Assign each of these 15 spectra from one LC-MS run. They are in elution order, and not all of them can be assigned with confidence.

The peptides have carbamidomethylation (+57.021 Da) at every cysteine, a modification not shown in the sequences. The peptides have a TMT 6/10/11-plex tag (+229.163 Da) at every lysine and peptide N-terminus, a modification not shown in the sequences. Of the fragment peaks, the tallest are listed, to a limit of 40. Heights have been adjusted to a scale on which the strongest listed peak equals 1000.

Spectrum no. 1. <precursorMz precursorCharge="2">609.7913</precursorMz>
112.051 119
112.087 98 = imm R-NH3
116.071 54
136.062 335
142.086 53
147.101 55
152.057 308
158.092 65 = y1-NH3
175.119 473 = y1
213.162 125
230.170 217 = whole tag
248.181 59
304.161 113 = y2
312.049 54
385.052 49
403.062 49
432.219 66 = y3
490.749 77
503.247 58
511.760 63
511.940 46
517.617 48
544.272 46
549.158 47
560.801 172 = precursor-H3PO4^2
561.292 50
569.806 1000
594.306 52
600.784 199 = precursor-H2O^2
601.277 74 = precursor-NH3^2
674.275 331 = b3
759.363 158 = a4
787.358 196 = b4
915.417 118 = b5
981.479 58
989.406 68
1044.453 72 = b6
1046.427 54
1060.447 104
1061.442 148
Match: SY(ph)NLQER
Match confidence: secure, 98%

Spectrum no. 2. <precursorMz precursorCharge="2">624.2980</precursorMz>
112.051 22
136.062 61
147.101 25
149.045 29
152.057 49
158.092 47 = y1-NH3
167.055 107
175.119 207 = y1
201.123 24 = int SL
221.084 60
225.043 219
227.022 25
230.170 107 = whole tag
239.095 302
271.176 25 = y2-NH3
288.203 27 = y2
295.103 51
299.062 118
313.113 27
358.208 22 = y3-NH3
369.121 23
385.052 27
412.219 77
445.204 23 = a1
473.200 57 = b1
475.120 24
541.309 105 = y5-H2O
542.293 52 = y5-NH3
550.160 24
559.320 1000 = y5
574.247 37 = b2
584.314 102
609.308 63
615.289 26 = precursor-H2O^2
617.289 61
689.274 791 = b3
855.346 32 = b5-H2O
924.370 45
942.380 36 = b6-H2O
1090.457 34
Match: Y(ph)TDPSSLR
Match confidence: secure, 99%

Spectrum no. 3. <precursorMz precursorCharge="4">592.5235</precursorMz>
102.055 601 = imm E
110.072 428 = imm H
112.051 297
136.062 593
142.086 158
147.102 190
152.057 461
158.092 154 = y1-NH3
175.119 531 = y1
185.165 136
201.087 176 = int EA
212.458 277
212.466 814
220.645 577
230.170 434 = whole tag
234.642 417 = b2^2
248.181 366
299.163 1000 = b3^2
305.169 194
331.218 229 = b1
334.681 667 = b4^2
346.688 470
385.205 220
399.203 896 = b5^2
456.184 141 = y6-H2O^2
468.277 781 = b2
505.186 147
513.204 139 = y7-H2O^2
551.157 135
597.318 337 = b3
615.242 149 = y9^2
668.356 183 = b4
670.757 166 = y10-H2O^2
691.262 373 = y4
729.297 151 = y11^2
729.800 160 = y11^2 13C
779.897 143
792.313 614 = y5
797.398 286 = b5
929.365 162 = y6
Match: THEAEIVEGENHTY(ph)CIR
Match confidence: secure, 99%

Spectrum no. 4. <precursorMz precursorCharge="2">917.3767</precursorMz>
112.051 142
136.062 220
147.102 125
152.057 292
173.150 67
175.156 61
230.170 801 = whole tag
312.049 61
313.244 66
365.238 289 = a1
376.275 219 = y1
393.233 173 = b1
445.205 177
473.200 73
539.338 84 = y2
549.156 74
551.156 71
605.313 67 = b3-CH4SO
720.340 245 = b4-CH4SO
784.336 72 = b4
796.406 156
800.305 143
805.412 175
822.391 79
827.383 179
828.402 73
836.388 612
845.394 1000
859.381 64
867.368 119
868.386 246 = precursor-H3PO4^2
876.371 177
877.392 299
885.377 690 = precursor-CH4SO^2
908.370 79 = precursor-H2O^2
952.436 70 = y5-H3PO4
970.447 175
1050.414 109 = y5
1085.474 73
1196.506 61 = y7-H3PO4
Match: YM(ox)EDS(ph)TY(ph)YK
Match confidence: uncertain, 45%
Competing matches: YM(ox)EDST(ph)Y(ph)YK - uncertain, 40%; YM(ox)EDS(ph)T(ph)YYK - outside chance, 5%

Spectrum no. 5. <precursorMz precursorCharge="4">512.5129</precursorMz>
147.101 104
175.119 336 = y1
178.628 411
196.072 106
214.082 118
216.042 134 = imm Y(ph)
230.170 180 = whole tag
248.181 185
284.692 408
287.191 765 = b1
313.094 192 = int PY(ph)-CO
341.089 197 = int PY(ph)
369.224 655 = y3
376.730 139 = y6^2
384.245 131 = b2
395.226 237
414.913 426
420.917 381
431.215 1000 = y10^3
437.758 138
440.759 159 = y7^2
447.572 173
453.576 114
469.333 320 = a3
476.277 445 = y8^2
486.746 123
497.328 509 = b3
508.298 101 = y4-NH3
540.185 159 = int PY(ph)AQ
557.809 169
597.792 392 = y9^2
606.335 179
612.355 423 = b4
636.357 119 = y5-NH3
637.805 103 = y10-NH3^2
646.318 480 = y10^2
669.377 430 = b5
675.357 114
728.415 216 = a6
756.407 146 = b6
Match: GPLDGSPY(ph)AQVQRPPR
Match confidence: probable, 90%
Competing matches: GPLDGS(ph)PYAQVQRPPR - outside chance, 10%

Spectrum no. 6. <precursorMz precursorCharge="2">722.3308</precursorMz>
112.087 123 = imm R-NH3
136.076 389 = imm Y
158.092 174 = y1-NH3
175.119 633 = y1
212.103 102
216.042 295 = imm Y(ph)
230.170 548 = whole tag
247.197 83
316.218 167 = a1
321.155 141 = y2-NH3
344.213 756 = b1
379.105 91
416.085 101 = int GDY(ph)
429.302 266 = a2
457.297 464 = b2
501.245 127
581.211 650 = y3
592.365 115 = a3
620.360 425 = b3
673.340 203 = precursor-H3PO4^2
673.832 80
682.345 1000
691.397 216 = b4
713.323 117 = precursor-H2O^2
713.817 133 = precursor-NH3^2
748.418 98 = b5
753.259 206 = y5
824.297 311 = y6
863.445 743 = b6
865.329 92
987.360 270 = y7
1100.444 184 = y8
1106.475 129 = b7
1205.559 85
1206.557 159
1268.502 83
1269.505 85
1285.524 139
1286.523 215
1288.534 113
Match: NLYAGDY(ph)YR
Match confidence: secure, 98%

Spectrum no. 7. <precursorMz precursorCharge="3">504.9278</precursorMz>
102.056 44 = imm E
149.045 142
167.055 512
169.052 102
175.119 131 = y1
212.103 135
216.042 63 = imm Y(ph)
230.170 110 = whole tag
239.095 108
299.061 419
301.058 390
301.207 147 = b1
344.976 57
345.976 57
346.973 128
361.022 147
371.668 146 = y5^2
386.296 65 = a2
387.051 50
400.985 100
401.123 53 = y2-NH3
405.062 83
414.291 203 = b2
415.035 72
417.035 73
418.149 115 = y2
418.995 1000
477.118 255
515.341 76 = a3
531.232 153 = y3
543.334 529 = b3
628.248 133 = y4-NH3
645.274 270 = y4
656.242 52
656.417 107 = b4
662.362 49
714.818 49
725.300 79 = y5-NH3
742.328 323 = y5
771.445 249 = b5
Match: ALELDPNLY(ph)R
Match confidence: secure, 99%

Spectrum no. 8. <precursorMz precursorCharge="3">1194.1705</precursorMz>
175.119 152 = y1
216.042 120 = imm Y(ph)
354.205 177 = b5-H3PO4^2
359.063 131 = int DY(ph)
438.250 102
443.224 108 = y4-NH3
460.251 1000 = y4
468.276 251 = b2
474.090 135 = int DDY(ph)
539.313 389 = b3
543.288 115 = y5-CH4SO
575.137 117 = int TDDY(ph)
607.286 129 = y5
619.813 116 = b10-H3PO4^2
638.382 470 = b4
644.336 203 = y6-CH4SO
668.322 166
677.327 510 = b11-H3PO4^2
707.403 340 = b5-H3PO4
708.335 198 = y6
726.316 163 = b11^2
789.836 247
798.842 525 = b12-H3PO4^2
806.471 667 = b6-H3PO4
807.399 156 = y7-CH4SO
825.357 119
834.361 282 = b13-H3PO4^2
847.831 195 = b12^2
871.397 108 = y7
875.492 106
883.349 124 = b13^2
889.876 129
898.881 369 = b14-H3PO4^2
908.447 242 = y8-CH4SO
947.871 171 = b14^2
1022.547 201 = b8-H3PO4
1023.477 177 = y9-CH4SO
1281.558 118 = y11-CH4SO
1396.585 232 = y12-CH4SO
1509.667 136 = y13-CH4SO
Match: THAVS(ph)VSETDDY(ph)AEIIDEEDTYTM(ox)PSTR
Match confidence: probable, 85%
Competing matches: THAVSVS(ph)ETDDY(ph)AEIIDEEDTYTM(ox)PSTR - outside chance, 10%

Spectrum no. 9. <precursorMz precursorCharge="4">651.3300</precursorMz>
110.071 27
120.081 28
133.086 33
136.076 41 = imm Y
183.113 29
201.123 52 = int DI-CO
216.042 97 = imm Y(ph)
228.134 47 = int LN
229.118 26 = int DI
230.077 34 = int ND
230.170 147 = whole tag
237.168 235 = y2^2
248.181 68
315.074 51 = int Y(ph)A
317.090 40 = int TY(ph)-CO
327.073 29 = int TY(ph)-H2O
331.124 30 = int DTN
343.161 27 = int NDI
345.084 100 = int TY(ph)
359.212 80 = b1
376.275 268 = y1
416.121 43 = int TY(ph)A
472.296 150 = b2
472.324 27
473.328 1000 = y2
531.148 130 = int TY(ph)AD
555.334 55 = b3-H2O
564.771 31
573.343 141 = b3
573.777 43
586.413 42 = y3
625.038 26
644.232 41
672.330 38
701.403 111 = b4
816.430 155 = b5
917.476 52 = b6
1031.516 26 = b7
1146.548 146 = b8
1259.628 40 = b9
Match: EITQDTNDITY(ph)ADLNLPK
Match confidence: probable, 85%
Competing matches: EITQDTNDIT(ph)YADLNLPK - outside chance, 10%

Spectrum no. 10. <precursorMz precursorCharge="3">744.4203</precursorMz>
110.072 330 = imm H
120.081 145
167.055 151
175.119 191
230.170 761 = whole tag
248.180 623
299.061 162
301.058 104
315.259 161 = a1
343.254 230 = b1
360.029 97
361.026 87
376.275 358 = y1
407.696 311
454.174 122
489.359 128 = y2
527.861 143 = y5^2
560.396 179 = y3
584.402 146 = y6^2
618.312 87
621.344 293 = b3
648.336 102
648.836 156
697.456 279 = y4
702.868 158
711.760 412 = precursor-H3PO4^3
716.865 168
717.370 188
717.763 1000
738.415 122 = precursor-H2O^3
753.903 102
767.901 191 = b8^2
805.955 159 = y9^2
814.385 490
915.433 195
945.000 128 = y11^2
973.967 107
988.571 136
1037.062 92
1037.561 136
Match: LYDAY(ph)ELKHALK
Match confidence: secure, 99%

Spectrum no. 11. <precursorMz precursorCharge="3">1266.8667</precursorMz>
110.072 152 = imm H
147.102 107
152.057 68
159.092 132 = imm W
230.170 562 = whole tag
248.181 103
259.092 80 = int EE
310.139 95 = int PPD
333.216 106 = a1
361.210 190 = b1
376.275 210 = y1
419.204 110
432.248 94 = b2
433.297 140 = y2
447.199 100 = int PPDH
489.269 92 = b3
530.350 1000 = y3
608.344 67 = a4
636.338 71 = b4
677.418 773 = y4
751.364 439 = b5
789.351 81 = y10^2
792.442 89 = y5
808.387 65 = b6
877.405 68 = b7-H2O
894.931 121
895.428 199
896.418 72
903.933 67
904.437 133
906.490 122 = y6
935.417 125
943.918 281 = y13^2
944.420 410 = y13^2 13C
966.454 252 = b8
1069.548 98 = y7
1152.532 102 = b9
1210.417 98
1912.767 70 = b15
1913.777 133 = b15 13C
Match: MAGFDGSAWDEEEEEPPDHQY(ph)YNDFPGK
Match confidence: probable, 95%

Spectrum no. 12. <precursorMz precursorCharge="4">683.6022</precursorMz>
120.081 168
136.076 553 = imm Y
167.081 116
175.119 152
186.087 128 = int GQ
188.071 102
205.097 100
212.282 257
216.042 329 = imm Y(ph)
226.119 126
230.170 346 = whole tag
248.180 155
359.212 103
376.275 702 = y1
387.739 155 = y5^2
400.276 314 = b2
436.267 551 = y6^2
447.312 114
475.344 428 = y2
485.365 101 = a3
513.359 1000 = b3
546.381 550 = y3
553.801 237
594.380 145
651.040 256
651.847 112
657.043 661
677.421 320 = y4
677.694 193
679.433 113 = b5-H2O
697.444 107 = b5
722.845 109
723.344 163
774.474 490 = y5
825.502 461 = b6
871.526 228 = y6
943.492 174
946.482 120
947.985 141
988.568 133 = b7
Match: GLLPSQYGQEVY(ph)DTPPMAVK
Match confidence: favoured, 80%
Competing matches: GLLPSQYGQEVYDT(ph)PPMAVK - outside chance, 15%

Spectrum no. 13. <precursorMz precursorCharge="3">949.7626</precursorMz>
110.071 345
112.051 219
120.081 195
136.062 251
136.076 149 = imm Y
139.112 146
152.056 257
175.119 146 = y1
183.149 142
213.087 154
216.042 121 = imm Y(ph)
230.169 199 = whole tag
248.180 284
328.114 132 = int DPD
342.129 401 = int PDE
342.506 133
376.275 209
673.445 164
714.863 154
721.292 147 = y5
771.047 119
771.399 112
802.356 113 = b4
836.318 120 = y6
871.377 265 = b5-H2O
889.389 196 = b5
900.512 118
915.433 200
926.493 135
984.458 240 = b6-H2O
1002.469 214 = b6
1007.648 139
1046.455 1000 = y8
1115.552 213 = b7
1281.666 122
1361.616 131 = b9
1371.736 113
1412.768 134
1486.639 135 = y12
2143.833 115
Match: TDY(ph)LSIIMDPDEVPLDEQCER
Match confidence: probable, 90%

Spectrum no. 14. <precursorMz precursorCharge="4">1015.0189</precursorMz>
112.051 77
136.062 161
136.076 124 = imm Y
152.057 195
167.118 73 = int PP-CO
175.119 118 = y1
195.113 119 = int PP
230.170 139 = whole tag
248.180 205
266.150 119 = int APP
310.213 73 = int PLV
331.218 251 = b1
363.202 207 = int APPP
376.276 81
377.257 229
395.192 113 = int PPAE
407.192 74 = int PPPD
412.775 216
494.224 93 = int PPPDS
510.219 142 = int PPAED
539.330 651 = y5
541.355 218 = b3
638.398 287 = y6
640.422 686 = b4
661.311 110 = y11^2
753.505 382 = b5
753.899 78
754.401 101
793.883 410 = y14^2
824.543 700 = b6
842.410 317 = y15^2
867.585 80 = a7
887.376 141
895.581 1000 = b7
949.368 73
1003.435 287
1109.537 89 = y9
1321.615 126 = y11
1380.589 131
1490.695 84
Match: TPLVLAAPPPDSPPAEDVYDVPPPAPDLY(ph)DVPPGLR
Match confidence: probable, 90%

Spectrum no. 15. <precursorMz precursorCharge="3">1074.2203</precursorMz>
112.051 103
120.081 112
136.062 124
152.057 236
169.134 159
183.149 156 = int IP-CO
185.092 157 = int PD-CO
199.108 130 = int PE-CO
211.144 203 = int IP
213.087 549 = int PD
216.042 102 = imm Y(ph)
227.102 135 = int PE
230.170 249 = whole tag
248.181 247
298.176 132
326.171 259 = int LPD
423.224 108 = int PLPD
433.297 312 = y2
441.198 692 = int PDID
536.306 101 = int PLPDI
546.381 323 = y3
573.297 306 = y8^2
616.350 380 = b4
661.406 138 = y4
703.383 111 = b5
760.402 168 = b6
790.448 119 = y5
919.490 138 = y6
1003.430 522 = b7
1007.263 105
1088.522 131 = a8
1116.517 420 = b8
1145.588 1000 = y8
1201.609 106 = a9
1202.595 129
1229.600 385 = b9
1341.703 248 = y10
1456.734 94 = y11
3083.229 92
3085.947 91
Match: LSADSGY(ph)IIPLPDIDPVPEEEDLGK
Match confidence: secure, 99%

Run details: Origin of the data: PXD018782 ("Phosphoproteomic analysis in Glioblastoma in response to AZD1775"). The sample was prepared from Homo sapiens. The sample: strain: patient-derived xenograft line GBM84; material: glioblastoma xenograft tumour tissue; health: glioblastoma; method: TMT6plex labelling. Protein digestion was performed with trypsin. Fragmentation = HCD.